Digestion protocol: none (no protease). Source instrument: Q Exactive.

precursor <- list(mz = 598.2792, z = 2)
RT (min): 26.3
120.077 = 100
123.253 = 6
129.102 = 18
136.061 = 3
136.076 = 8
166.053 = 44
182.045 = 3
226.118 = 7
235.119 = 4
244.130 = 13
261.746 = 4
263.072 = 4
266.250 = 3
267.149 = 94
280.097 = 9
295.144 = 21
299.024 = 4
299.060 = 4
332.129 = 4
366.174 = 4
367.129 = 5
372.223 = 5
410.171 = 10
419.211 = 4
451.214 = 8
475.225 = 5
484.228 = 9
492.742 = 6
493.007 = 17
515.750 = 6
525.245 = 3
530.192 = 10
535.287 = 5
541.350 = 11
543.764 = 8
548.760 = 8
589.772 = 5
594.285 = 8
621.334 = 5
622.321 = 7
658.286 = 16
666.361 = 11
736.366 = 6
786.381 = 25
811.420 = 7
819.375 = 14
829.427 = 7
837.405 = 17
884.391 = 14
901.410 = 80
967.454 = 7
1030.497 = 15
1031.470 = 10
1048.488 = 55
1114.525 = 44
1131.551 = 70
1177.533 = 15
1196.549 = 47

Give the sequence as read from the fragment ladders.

The precursor's neutral mass is 1194.544 Da, given m/z 598.2792 and charge 2+.

The y ladder begins at 19.018 (water plus a proton) and is read from the C-terminus:
y1 166.053: +147.035 = M(+15.99)
y2 280.097: +114.044 = N
y3 367.129: +87.032 = S
y4 530.192: +163.063 = Y
y5 658.286: +128.094 = K
y6 786.381: +128.095 = K
y7 901.410: +115.029 = D
y8 1048.488: +147.078 = F
Last y ion to whole peptide (MH+): 147.06 = F

b-ion series, N-terminus onward, starting at 1.007 (a proton):
b2 295.144: +294.137 = maybe F + F
b3 410.171: +115.027 = D
b5 666.361: +256.190 = maybe K + K
b6 829.427: +163.066 = Y
b8 1030.497: +201.070 = possibly N + S (order not shown)
Spacing between the final b ion and MH+ minus water: 147.04 = M(+15.99)

The match is the peptide FFDKKYSNM(+15.99). Its calculated mass is 1194.538 Da.

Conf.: 99%
Ions assigned: y1 166.053, y2 280.097, y3 367.129, y4 530.192, y5 658.286, y6 786.381, y7 901.410, y8 1048.488, b2 295.144, b3 410.171, b5 666.361, b6 829.427, b8 1030.497, b8²⁺ 515.750, y2-NH3 263.072, y5-CH4SO 594.285, y7-CH4SO 837.405, y7-NH3 884.391, b6-H2O 811.420, a2 267.149, int. DK 244.130, int. DKK 372.223, int. DKKY 535.287, immonium Y 136.076